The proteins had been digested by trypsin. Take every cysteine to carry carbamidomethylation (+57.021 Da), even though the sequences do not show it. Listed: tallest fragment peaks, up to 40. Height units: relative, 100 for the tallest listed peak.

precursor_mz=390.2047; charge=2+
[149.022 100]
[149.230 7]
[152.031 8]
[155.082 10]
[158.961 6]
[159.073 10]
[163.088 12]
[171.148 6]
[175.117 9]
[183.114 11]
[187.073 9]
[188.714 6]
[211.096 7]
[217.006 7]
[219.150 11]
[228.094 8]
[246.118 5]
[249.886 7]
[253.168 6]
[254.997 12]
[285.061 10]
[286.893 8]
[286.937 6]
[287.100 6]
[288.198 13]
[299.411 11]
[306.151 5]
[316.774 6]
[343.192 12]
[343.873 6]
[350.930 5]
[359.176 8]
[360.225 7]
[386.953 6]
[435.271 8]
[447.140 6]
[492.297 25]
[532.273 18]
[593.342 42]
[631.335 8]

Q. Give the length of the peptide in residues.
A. Residue count: 7.

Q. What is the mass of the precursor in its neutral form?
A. The expression (m/z − 1.00728) × 2 evaluates to 778.395 Da.

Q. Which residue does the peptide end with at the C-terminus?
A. Arginine, R.

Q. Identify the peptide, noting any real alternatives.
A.
1) GETGFIR | firm, 99%

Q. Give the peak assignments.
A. 159.07 a2, 175.12 y1, 187.07 b2, 288.20 y2, 306.15 TGF internal, 435.27 y3, 492.30 y4, 593.34 y5

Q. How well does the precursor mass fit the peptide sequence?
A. Calculated m/z: 390.2060; error: -3.2 ppm.

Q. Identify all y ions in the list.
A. y1, y2, y3, y4 and y5.

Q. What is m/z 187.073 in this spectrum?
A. That peak, m/z 187.073, is b2: the first 2 residues (GE), charge 1+.